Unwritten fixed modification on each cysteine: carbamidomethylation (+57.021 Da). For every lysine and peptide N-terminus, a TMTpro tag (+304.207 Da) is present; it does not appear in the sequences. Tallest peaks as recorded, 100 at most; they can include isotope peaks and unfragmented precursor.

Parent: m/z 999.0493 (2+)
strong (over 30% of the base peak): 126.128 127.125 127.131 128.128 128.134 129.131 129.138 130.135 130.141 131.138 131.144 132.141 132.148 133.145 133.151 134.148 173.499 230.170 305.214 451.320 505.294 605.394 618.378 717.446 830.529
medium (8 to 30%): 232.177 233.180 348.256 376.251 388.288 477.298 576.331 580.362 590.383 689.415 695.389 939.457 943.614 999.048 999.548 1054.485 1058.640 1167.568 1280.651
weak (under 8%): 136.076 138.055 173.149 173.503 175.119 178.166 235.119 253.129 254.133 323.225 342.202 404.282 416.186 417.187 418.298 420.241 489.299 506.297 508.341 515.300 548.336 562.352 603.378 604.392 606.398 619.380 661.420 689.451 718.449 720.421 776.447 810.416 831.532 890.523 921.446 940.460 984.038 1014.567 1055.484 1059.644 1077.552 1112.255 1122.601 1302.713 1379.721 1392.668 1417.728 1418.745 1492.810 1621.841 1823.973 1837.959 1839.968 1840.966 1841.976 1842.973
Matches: {"AELVLIDEDDEK": 0.99}
Modifications: only the fixed ones | Precursor error: -1.1 ppm | Matched intensity: 85% | Bond coverage: 11 of 11 | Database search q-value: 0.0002 | Observed mass: 1996.084 Da
What each peak is: 133.145 (reporter), 130.141 (reporter), 128.134 (reporter), 128.128 (reporter), 132.148 (reporter), 127.125 (reporter), 127.131 (reporter), 132.141 (reporter), 130.135 (reporter), 131.138 (reporter), 126.128 (reporter), 129.138 (reporter), 133.151 (reporter), 131.144 (reporter), 129.131 (reporter), 134.148 (reporter), 618.378 (b3), 717.446 (b4), 505.294 (b2), 451.320 (y1), 830.529 (b5), 305.214 (intact tag), 580.362 (y2), 376.251 (b1), 999.048 (precursor++), 695.389 (y3), 1054.485 (y6), 348.256 (a1), 1280.651 (y8), 939.457 (y5), 999.548 (precursor++ isotope), 1058.640 (b7), 1167.568 (y7), 943.614 (b6), 590.383 (a3), 477.298 (a2), 689.451 (a4), 810.416 (y4), 718.449 (b4 isotope), 831.532 (b5 isotope), 1379.721 (y9), 562.352 (y2-H2O), 619.380 (b3 isotope), 1302.713 (b9), 1055.484 (y6 isotope), 342.202 (int ELV), 506.297 (b2 isotope), 1417.728 (b10), 1492.810 (y10), 940.460 (y5 isotope), 1059.644 (b7 isotope), 921.446 (y5-H2O), 1621.841 (y11)

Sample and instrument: Origin (species): Rattus norvegicus. Sample details: material: whole brain. Proteolysis was carried out with trypsin. How were the spectra acquired? On Orbitrap Fusion, using HCD.